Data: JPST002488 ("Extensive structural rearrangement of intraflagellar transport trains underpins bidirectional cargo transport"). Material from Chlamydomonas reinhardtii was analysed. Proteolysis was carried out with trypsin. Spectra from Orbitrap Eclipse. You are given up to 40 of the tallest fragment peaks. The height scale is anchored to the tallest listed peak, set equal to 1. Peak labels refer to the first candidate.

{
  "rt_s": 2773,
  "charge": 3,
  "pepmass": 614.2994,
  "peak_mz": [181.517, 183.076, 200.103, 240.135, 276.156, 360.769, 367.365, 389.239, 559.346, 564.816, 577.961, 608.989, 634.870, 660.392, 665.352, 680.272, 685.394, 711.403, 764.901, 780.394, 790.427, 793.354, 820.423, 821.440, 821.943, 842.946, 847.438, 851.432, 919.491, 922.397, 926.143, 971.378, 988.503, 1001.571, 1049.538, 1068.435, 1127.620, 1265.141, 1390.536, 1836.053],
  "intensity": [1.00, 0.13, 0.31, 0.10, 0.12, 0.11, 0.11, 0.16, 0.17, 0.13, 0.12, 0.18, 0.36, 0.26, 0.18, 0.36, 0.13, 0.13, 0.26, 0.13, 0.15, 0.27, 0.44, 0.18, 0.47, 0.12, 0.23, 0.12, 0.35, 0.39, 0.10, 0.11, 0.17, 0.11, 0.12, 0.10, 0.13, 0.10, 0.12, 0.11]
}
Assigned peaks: 820.423 -> y7, 922.397 -> b7, 680.272 -> b5, 919.491 -> y8, 793.354 -> b6, 660.392 -> y6, 559.346 -> y5, 389.239 -> y3, 276.156 -> y2
Possible identities:
1) KFDEC[Carbamidomethyl]IEVC[Carbamidomethyl]TGILEK (99%)
PTMs: carbamidomethylation on C5 and carbamidomethylation on C9; Elemental formula: C79H129N19O27S2; Calculated monoisotopic mass: 1839.8747 Da; Share of listed intensity explained: 30%; Cleavages seen: 8 of 14; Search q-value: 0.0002; Neutral mass: 1839.876 Da; Order not fixed by the main ion series: K1-C5, G11-I12, E14-K15